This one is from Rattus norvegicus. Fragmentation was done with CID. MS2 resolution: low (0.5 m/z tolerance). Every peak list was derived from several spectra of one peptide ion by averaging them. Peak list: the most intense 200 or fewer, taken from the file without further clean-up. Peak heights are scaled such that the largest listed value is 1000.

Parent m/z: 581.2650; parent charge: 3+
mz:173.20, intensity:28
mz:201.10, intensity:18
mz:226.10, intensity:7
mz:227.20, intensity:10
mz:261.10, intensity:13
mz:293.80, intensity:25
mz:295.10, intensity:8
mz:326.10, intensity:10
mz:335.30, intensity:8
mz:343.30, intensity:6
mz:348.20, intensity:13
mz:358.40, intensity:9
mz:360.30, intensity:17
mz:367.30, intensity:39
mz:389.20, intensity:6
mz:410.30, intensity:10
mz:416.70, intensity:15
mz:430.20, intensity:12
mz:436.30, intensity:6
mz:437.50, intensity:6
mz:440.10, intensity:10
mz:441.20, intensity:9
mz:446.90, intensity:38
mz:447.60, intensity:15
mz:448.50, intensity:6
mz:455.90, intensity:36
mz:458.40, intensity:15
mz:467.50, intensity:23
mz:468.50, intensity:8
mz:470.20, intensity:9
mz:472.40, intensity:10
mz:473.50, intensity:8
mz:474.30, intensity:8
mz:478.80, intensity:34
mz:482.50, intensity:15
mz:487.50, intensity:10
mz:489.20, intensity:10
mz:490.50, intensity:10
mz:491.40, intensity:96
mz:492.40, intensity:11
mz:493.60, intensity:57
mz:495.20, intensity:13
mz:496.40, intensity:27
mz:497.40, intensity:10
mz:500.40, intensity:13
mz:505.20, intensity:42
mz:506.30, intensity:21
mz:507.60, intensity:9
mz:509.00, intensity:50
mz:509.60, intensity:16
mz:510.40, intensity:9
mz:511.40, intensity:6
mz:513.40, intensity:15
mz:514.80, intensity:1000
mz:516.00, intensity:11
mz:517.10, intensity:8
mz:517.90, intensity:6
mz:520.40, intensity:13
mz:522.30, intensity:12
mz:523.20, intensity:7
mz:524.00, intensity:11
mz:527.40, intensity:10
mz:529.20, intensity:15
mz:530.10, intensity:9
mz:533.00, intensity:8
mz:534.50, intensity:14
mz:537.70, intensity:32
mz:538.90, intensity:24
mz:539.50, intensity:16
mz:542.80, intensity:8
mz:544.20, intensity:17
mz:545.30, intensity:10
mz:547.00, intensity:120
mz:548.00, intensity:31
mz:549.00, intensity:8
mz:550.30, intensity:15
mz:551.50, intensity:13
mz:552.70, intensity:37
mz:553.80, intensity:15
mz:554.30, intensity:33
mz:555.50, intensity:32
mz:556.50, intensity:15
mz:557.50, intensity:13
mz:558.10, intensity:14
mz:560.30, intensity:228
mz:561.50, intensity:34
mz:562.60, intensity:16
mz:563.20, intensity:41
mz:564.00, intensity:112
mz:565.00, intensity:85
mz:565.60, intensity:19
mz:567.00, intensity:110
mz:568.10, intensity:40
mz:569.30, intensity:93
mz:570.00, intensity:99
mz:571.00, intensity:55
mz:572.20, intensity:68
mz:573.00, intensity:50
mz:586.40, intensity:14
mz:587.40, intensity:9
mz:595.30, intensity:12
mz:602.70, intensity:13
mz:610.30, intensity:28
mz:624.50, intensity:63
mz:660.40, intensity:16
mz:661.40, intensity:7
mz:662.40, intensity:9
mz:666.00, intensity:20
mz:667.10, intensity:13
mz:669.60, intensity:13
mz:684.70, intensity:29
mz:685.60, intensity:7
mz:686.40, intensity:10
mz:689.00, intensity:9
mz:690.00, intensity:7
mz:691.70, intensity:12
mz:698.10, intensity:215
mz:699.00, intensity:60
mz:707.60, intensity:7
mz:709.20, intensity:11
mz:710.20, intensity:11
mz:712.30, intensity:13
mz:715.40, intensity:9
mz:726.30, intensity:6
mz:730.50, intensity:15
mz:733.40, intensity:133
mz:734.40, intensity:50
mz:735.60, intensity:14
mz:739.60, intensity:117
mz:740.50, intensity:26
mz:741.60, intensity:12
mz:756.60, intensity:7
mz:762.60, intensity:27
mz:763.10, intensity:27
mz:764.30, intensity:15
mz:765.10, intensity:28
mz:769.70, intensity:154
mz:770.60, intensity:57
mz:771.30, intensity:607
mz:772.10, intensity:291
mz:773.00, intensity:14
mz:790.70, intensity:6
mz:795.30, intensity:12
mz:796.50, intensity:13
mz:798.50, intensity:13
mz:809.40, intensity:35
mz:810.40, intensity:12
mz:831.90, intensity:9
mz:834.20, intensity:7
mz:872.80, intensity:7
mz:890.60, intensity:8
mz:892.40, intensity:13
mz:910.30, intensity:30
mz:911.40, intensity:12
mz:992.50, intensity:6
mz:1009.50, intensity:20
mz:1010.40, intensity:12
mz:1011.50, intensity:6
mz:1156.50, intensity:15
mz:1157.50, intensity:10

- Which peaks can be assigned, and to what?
  * 514.80 = y13³⁺
* 771.30 = y13²⁺
* 698.10 = y12²⁺
* 733.40 = y6
* 567.00 = y10²⁺
* 570.00 = b10-H2O²⁺
* 569.30 = y5-NH3
* 624.50 = y11²⁺
* 734.40 = y6 13C
* 505.20 = b9²⁺
* 367.30 = y6²⁺
* 455.90 = b8²⁺
* 910.30 = b8
* 610.30 = b5
* 173.20 = a2
* 293.80 = y5²⁺
* 1009.50 = b9
* 1010.40 = b9 13C
* 911.40 = b8 13C

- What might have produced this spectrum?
  SIM[Oxidation]M[Oxidation]DGKDVM[Oxidation]PEVNK (99%)

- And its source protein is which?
  Glucose-6-phosphate isomerase (Gpi, Q6P6V0), residues 110 to 124.

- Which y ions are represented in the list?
  y5, y6, y10, y11, y12 and y13.

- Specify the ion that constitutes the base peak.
  m/z 514.80 is y13³⁺: the last 13 residues (MMDGKDVMPEVNK), charge 3+.

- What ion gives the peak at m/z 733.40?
  It is y6 at m/z 733.40: the last 6 residues (MPEVNK), charge 1+.